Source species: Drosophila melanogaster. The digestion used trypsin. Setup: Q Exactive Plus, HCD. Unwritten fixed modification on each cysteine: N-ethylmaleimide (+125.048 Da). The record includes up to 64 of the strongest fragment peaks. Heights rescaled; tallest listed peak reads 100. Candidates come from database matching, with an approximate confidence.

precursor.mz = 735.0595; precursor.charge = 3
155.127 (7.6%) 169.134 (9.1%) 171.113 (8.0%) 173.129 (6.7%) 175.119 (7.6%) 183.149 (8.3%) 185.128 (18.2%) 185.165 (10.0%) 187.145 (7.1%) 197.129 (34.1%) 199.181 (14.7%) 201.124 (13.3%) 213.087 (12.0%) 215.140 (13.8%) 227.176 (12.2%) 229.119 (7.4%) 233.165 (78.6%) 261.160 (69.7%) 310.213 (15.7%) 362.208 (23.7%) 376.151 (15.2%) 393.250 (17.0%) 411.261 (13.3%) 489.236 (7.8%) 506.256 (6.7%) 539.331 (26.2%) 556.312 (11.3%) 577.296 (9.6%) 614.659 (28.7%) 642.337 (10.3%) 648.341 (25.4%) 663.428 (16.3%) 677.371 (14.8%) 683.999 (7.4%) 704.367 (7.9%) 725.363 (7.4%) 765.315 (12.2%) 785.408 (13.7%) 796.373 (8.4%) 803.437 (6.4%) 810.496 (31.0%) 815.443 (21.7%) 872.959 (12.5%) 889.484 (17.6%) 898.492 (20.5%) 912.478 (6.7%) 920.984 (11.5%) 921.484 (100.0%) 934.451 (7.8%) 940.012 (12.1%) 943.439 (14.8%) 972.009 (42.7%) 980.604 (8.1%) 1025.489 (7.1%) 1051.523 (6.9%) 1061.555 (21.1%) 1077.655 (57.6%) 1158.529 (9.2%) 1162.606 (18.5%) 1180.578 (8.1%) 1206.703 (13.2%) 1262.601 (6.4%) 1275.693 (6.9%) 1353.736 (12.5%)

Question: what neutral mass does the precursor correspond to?
From (m/z − 1.00728) × 3 we get 2202.157 Da.

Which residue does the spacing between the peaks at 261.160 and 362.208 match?
With a residue mass of 101.048, threonine (T) matches the gap of 101.048.

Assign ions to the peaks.
921.484  y15(2+)
233.165  a2
261.160  b2
1077.655  y9
972.009  y16(2+)
197.129  internal LT-H2O
810.496  y6
614.659  y15(3+)
539.331  y9(2+)
648.341  y16(3+)
362.208  b3
815.443  y13(2+)
185.128  y1
889.484  y15-CH4SO(2+)
663.428  y5
376.151  internal PDY
677.371  y11(2+)
215.140  internal LT
1206.703  y10
872.959  y14(2+)
1353.736  y11
765.315  internal PDYIM[+15.9949]E
940.012  y16-CH4SO(2+)
213.087  internal PD
980.604  y8
171.113  internal GI
489.236  internal PDYI
187.145  internal LT-CO
912.478  y15-H2O(2+)

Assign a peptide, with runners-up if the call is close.
FLTPDYIM[+15.9949]EPGIFTQLK[+8.0142]R[+10.0083] (0.99)